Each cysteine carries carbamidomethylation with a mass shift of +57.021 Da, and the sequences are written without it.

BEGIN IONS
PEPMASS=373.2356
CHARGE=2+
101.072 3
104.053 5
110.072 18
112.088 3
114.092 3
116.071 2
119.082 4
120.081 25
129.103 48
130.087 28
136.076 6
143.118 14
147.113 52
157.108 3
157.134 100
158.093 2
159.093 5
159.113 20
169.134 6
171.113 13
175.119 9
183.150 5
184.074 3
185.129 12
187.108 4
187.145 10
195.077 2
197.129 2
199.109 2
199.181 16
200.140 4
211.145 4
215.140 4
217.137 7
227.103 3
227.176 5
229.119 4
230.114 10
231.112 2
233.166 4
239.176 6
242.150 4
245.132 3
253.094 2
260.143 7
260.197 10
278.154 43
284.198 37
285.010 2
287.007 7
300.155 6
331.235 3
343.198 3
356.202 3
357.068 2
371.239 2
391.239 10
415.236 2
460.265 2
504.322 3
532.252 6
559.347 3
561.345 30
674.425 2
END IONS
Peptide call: AIGLIMK
Confidence: confident
Runners-up: none
Modified residues: none
Molecular formula: C34H64N8O8S
Monoisotopic mass: 744.4568 Da
Error: -0.2 ppm
Share of listed intensity explained: 66%
Protein's organism: Neurospora crassa
Order not fixed by the main ion series: none
Matched peaks:
104.05  imm M
129.10  y(1)-H2O
130.09  y(1)-NH3
143.12  IG-CO internal
147.11  y(1)
157.13  a(2)
171.11  IG internal
185.13  b(2)
199.18  LI-CO internal
217.14  IM-CO internal
227.18  LI internal
242.15  b(3)
245.13  IM internal
260.14  y(2)-H2O
278.15  y(2)
284.20  IGL internal
391.24  y(3)
415.24  GLIM internal
504.32  y(4)
561.35  y(5)
674.43  y(6)

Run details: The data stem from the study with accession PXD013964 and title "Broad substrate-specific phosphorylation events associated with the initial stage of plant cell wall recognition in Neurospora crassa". The sample material stems from Neurospora crassa. Sample details: strain: FGSC 2489; genotype: wild type; medium: Vogel's salts, pre-grown on 2% sucrose; treatment: D-xylose; dose: 2 mM; time: 2 minute. The peptides result from digestion with trypsin. Spectrometer: Q Exactive.